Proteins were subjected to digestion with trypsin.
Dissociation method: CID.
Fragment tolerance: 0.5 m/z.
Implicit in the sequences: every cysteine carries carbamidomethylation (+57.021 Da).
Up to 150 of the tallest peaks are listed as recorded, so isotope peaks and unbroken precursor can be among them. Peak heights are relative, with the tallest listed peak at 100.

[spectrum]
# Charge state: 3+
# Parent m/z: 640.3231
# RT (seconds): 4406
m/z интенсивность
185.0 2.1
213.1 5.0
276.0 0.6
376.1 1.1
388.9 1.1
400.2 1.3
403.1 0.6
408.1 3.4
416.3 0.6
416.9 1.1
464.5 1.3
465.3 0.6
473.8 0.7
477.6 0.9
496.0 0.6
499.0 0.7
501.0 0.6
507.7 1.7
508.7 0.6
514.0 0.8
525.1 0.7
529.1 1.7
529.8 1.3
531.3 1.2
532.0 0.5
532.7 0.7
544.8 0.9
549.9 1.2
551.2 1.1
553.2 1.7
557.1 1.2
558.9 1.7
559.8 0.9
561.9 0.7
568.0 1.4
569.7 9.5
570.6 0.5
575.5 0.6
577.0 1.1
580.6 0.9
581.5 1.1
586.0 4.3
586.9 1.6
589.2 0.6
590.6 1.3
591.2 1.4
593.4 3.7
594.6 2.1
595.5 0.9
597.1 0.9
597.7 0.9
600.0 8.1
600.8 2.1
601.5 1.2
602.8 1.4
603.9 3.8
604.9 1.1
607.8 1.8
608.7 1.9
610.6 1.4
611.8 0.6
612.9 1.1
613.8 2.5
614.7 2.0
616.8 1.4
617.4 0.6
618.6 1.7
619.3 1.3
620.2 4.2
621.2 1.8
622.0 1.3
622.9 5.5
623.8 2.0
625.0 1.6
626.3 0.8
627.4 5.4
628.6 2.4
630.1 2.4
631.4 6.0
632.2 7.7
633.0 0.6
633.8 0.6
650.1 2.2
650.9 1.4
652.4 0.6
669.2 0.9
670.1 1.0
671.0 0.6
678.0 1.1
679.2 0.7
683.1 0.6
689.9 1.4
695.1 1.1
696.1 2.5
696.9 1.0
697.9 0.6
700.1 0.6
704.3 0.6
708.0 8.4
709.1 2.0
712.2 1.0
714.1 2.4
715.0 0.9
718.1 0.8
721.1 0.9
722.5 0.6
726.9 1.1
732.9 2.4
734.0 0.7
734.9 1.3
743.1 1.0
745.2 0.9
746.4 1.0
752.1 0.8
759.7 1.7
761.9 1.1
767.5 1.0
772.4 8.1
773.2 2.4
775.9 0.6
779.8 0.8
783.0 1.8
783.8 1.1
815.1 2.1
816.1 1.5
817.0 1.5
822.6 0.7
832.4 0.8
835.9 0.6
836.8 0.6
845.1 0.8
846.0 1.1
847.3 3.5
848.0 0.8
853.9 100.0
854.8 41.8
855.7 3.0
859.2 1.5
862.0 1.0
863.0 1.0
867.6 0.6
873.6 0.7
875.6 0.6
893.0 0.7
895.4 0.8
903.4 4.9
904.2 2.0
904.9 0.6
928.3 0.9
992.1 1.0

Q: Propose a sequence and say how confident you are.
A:
#1 IVYEDLEEIHQFLDR - firm, 99%

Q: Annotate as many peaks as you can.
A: 708.0 = y11++, 772.4 = y12++, 853.9 = y13++, 569.7 = y13+++, 903.4 = y14++, 213.1 = b2+, 620.2 = b5+, 185.0 = a2+, 621.2 = b5+ isotope